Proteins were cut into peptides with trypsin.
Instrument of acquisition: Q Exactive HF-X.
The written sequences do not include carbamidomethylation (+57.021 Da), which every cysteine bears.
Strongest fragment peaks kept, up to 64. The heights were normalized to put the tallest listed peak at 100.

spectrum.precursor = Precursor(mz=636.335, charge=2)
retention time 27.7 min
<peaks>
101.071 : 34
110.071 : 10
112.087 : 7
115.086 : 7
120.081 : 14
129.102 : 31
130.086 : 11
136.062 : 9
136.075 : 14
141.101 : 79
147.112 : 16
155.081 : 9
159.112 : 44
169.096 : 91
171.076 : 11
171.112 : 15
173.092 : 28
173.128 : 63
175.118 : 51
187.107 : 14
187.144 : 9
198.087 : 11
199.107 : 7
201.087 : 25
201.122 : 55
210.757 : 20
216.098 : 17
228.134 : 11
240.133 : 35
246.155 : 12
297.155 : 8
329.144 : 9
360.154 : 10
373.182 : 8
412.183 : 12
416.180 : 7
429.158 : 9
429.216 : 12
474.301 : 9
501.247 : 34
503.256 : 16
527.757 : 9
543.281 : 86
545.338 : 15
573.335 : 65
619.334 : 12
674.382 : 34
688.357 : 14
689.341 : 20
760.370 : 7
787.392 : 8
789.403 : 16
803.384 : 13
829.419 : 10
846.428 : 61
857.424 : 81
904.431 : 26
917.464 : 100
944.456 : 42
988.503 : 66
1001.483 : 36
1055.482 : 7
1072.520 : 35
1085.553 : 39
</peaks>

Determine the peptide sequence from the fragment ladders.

In neutral form, the 2+ precursor at m/z 636.335 has a mass of 1270.655 Da.

y ladder from the C-terminus, baseline water + proton = 19.018:
y1 175.118: +156.100 = R
y 474.301: +299.183 = a gap, perhaps L/I + W
y 545.338: +71.037 = A
y 674.382: +129.044 = E
y 789.403: +115.021 = D
y 846.428: +57.025 = G
y 917.464: +71.036 = A
y 988.503: +71.039 = A
y 1085.553: +97.050 = P
What remains between the final y ion and the whole peptide (MH+)? 186.11 = a gap, perhaps S + V

Reading, N- to C-terminus: (186.11 Da)PAAGDEA(299.183 Da)R (unresolved stretches are given as masses).

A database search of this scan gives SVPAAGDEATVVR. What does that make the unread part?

186.11 = SV (calculated 186.100)
299.183 = TVV (calculated 299.185)
Calculated mass 1270.652 Da; observed 1270.655 Da.

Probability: 99%
Matched peaks: y9 917.464 | b2-H2O 169.096 | y11 2+ 543.281 | y10 988.503 | y8 846.428 | y1 175.118 | a2 159.112 | y11 1085.553 | int PAA 240.133 | y6 674.382 | y7 789.403 | y5 545.338 | b2 187.107 | int PAAGD 412.183 | y4 474.301 | int PAAG 297.155 | R-NH3 immonium 112.087